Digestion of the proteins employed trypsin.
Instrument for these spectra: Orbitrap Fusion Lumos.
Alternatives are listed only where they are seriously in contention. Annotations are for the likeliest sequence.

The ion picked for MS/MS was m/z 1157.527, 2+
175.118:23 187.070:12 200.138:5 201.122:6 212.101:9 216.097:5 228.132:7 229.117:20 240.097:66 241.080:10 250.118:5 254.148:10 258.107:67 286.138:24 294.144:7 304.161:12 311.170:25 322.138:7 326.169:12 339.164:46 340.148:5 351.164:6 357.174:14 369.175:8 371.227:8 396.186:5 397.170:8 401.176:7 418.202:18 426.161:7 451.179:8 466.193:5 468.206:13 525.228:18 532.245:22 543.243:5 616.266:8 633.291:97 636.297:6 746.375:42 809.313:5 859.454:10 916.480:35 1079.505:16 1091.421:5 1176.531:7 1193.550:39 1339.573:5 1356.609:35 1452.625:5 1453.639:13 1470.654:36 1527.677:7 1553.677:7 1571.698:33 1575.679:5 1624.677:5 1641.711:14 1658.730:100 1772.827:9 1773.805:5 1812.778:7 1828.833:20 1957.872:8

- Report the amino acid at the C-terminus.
  Arginine, R.

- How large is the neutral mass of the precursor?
  The m/z less the proton mass (1.00728), all multiplied by 2, is 2313.039 Da.

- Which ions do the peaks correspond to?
  y(1) +R: 175.118
y(2) +E: 304.161
y(3) +N: 418.202
y(4) +N: 532.245
y(5) +T: 633.291
y(6) +I: 746.375
y(7) +L: 859.454
y(8) +G: 916.480
y(9) +M(diox): 1079.505
y(10) +N: 1193.550
y(11) +Y: 1356.609
y(12) +N: 1470.654
y(13) +T: 1571.698
y(14) +S: 1658.730
y(16) +GI: 1828.833
y(17) +E: 1957.872
b(2) +EQ: 258.107
b(3) +V: 357.174
b(5) +EG: 543.243
y(3)-NH3: 401.176
y(5)-NH3: 616.266
y(10)-NH3: 1176.531
y(11)-NH3: 1339.573
y(12)-NH3: 1453.639
y(13)-H2O: 1553.677
y(14)-NH3: 1641.711
b(2)-H2O: 240.097
b(2)-NH3: 241.080
b(3)-H2O: 339.164
b(3)-NH3: 340.148
b(4)-H2O: 468.206
b(5)-H2O: 525.228
internal-EG: 187.070
internal-QV-CO: 200.138
internal-IS: 201.122
internal-TN: 216.097
internal-QV: 228.132
internal-VE: 229.117
internal-VEG: 286.138
internal-STNY: 466.193

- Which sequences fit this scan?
  EQVEGISTNYNM(diox)GLITNNER (prob. 90%)

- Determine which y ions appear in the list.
  y1, y2, y3, y4, y5, y6, y7, y8, y9, y10, y11, y12, y13, y14, y16 and y17.